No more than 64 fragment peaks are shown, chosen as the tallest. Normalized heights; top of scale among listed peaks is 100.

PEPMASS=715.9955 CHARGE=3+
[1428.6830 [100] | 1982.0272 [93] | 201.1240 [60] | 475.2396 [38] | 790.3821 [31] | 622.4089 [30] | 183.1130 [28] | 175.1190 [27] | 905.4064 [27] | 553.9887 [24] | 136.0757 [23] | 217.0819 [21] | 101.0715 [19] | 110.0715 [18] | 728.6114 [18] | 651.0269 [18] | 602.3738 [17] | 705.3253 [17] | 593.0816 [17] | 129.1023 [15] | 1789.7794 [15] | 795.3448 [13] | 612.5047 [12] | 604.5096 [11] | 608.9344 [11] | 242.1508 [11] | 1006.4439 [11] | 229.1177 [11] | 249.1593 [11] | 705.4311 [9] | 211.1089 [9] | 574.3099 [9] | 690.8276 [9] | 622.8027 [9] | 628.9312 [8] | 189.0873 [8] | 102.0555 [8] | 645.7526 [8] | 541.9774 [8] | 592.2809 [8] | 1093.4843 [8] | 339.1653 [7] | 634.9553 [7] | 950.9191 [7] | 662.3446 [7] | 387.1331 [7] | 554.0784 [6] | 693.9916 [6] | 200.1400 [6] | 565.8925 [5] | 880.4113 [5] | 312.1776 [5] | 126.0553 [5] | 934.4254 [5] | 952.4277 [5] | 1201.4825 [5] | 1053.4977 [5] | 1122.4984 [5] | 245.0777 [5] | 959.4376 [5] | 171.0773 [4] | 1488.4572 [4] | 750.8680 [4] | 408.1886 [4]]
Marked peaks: 175.1190 -> y1, 312.1776 -> y2, 475.2396 -> y3, 574.3099 -> y4, 790.3821 -> y6, 905.4064 -> y7, 1006.4439 -> y8, 1093.4843 -> y9, 795.3448 -> y13^2, 1789.7794 -> y15, 959.4376 -> y16^2, 229.1177 -> b2, 952.4277 -> b8, 1053.4977 -> b9, 950.9191 -> y16-17^2, 211.1089 -> b2-18, 339.1653 -> b3-18, 934.4254 -> b8-18, 1122.4984 -> b10-18, 102.0555 -> a1, 201.1240 -> a2, 101.0715 -> immonium Q, 110.0715 -> immonium H, 136.0757 -> immonium Y
Peptide candidates:
1. EVQSLHEETSTDESVYHR	99%
Modified residues: none
Molecular formula: C89H136N26O36
Calculated monoisotopic mass: 2144.9611 Da
Explained intensity: 38%
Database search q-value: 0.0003
Protein's organism: Trypanosoma brucei
Precursor neutral mass: 2144.965 Da
Order taken from the database: E1-V2, S4-L5, H6-E8, E13-S14

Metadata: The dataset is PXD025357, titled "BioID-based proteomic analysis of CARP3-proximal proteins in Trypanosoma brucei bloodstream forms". Sample source (organism): Trypanosoma brucei. Conditions of this sample: material: cells; time: bloodstream form. Enzymatic digestion was performed using trypsin. Note that the instrument was Q Exactive. Fragment m/z values are singly charged equivalents where a charge could be assigned, and as recorded otherwise.